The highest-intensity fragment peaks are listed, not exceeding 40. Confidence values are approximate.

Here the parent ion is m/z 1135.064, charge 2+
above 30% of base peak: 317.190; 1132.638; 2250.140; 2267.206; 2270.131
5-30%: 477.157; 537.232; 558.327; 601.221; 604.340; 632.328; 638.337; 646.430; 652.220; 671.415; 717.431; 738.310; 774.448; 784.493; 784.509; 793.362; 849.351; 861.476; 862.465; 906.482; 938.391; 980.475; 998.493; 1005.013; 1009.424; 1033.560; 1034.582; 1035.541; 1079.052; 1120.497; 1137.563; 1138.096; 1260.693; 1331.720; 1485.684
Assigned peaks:
y3 +AAR: 317.190
y6 +STV: 604.340
y7 +I: 717.431
y8 +G: 774.448
y9 +S: 861.476
y11 +TA: 1033.560
y12 +V: 1132.638
y14 +GA: 1260.693
y15 +A: 1331.720
b6: 738.310
b8 +EA: 938.391
b9 +A: 1009.424
b7-18: 849.351
Best match: NYEMLSEAAGAVTASGISTVAAR - highly likely
Calculated monoisotopic mass: 2268.1056 Da
Intensity explained: 36%
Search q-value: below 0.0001
Source protein: Polar localization protein TipN (tipN, A0A0H3C899)
Position in protein: 651-673
Neutral mass: 2268.113 Da

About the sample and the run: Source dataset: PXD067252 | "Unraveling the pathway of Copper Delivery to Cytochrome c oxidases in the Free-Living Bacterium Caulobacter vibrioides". The sample was taken from Caulobacter vibrioides NA1000. Recorded for this sample: strain: NA1000; material: whole cells. The sample was digested using trypsin. The data come from timsTOF Pro.